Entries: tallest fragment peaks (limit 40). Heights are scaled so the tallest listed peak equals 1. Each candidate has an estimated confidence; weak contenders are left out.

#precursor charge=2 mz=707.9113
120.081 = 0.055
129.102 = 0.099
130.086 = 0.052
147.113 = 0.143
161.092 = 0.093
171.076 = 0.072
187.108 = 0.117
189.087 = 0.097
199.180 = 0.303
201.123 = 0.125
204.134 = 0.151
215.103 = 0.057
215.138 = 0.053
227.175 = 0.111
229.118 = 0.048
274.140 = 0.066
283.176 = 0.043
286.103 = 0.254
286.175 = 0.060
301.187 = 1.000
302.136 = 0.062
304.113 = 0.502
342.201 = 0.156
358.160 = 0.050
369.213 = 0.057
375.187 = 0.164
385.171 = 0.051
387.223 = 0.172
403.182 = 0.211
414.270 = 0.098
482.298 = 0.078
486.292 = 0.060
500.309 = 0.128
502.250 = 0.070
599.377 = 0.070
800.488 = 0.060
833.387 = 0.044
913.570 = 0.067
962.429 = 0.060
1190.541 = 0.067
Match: TSDVVITTALIPGK
Estimated confidence: 0.99
Mods: none | Formula: C63H111N15O21 | Explained intensity: 81% | Bond coverage: 9 of 13 | Neutral mass: 1413.808 Da
Fragment matches: 147.113 [y(1)]; 204.134 [y(2)]; 301.187 [y(3)]; 414.270 [y(4)]; 800.488 [y(8)]; 913.570 [y(9)]; 189.087 [b(2)]; 304.113 [b(3)]; 403.182 [b(4)]; 502.250 [b(5)]; 129.102 [y(1)-H2O]; 130.086 [y(1)-NH3]; 187.108 [y(2)-NH3]; 283.176 [y(3)-H2O]; 171.076 [b(2)-H2O]; 286.103 [b(3)-H2O]; 385.171 [b(4)-H2O]; 161.092 [a(2)]; 375.187 [a(4)]; 199.180 [int. LI-CO]; 215.103 [int. DV]; 215.138 [int. IT]; 227.175 [int. LI]; 274.140 [int. TTA]; 286.175 [int. TAL]; 302.136 [int. SDV]; 387.223 [int. ITTA]

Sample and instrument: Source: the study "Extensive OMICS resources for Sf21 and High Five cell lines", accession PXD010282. The study's record names Spodoptera frugiperda and Trichoplusia ni. Sample conditions: strain: Sf21; material: cells; extract: tryptic peptides, high pH reversed-phase prefractionated; method: MaxQuant Andromeda peak list, HCD FTMS. The protease here was trypsin. Fragment peaks have been charge-reduced to 1+ wherever their charge could be determined.